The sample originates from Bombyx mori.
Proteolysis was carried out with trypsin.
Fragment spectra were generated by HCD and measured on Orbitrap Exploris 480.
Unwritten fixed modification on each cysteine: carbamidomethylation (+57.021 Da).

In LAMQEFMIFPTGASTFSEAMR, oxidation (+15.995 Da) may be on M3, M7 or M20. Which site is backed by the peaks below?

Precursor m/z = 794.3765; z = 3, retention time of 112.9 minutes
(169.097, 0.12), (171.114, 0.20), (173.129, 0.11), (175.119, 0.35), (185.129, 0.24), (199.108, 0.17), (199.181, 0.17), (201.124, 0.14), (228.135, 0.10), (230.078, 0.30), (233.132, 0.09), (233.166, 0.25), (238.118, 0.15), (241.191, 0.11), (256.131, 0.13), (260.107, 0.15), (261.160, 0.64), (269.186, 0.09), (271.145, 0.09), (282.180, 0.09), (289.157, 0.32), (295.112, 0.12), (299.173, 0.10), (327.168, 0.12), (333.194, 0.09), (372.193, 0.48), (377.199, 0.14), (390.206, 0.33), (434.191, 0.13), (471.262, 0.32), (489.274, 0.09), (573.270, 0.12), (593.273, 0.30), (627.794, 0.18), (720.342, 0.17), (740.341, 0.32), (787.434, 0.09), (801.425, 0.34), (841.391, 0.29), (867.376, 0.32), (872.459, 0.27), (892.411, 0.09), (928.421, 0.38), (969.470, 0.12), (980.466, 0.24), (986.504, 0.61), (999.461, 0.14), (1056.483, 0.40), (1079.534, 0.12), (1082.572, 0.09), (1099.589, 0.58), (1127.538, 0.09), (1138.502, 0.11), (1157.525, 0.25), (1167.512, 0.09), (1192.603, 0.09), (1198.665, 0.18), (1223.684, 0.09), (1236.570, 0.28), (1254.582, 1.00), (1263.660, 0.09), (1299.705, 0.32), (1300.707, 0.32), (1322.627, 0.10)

Modified at M7: LAMQEFM(+15.99)IFPTGASTFSEAMR. With the modification on M7 there is a fit to b5+ at 573.270 and b6+ at 720.342; with it on M3 there is not. Agreement with y8+ at 928.421, y10+ at 1056.483 and y12+ at 1254.582 is found for M7 but not for M20.

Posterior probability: 90%
Fragment annotation:
mz,ion
1254.582,y12+
1056.483,y10+
928.421,y8+
175.119,y1+
867.376,b7+
740.341,y6+
593.273,y5+
841.391,y7+
1236.570,y12-H2O+
1157.525,y11+
980.466,b8+
185.129,b2+
627.794,y12++
720.342,b6+
238.118,PTG-H2O internal
377.199,y3+
999.461,y9+
256.131,PTG internal
573.270,b5+
327.168,PTGA internal
1127.538,b9+